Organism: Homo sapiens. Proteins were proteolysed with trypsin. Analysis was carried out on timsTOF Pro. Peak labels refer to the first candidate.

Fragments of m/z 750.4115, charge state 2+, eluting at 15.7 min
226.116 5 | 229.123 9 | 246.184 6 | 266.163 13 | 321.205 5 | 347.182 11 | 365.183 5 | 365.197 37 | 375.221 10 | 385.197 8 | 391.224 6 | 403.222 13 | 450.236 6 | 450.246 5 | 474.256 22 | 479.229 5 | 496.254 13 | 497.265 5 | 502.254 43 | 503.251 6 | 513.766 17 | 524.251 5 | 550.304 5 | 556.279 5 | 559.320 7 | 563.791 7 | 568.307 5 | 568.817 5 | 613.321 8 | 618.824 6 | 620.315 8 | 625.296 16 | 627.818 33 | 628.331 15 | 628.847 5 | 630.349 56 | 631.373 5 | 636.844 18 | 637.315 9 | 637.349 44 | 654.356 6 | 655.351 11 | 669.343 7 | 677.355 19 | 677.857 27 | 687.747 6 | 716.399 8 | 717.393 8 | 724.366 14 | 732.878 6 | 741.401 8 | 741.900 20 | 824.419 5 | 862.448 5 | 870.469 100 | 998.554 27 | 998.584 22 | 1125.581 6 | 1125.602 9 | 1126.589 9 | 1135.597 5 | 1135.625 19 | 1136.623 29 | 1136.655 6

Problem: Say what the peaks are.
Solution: 246.184 y2 | 375.221 y3 | 716.399 y7 | 870.469 y9 | 998.554 y10 | 1135.625 y11 | 568.307 y11++ | 636.844 y12++ | 365.197 b3 | 502.254 b4 | 630.349 b5 | 513.766 b10++ | 1125.581 b11 | 627.818 b12++ | 677.355 b13++ | 559.320 y11-H2O++ | 628.331 y12-NH3++ | 347.182 b3-H2O | 613.321 b5-NH3 | 824.419 b8-NH3 | 618.824 b12-H2O++ | 474.256 a4 | 741.401 p-H2O++ | 741.900 p-NH3++ | 266.163 internal HK | 403.222 internal HHK | 496.254 internal PGGGQV | 677.857 b13++ 13C | 1126.589 b11 13C

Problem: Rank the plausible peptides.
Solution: NIHHKPGGGQVEVK
Assignment confidence: 99%
Other possibilities: none

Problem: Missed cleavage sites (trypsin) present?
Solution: The peptide contains none.